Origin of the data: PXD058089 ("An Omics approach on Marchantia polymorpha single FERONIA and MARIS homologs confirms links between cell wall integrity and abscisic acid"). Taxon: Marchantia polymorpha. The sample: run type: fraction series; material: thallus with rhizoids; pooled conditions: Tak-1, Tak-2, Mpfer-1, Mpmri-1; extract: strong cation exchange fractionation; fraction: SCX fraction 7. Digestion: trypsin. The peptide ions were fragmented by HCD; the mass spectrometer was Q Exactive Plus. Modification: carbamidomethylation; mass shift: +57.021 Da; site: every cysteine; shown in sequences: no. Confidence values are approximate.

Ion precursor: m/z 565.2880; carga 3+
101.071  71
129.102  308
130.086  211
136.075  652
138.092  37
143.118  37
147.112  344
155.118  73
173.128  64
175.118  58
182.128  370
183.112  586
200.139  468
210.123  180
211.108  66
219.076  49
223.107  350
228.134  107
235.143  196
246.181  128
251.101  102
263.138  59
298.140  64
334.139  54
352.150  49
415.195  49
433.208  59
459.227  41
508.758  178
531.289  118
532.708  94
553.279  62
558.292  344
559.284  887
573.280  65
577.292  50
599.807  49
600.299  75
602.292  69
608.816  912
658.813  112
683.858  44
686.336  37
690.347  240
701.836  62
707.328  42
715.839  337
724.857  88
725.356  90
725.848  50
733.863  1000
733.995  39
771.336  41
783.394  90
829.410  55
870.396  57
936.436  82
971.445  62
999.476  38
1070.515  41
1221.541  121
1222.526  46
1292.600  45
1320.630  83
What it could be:
1) QVSYTVVRDDNGNVK 0.99
Elemental formula: C71H116N22O26 | Calculated monoisotopic mass: 1692.8431 Da | Explained intensity: 74% | Backbone bonds with an ion: 10 of 14 | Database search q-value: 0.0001 | Species: Marchantia polymorpha | Observed mass: 1692.842 Da | Residues the ladder does not order: R8-D10, N11-N13
Fragment assignments: 147.112: y(1) | 246.181: y(2) | 531.289: y(5) | 459.227: y(8)++ | 508.758: y(9)++ | 558.292: y(10)++ | 608.816: y(11)++ | 690.347: y(12)++ | 733.863: y(13)++ | 783.394: y(14)++ | 228.134: b(2) | 129.102: y(1)-H2O | 130.086: y(1)-NH3 | 999.476: y(9)-NH3 | 599.807: y(11)-H2O++ | 600.299: y(11)-NH3++ | 724.857: y(13)-H2O++ | 725.356: y(13)-NH3++ | 210.123: b(2)-H2O | 211.108: b(2)-NH3 | 298.140: b(3)-NH3 | 573.280: b(10)-H2O++ | 658.813: b(12)-H2O++ | 715.839: b(13)-H2O++ | 101.071: a(1) | 200.139: a(2) | 559.284: prec-H2O+++ | 223.107: internal-SY-CO | 251.101: internal-SY | 334.139: internal-SYT-H2O | 352.150: internal-SYT | 136.075: immonium Y